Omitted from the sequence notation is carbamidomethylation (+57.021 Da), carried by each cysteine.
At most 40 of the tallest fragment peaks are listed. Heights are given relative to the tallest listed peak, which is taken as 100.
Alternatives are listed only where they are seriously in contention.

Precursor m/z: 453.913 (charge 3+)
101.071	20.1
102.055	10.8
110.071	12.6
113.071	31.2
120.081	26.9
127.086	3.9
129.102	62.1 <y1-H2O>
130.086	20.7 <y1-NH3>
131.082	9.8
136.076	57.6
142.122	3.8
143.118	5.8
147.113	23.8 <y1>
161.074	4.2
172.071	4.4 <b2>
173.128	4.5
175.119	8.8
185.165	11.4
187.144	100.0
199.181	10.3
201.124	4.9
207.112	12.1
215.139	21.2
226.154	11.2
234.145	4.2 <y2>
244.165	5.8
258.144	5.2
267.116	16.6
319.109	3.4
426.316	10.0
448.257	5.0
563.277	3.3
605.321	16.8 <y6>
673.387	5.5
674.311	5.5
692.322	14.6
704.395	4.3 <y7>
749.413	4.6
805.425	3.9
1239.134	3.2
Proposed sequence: NGVNGTLVSNGLSK
Posterior probability: 0.90
Next best: none
Intensity explained: 23%
Backbone bonds with an ion: 5 of 13
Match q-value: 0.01

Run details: Sample details: organism: Helicobacter pylori. Digestion: trypsin.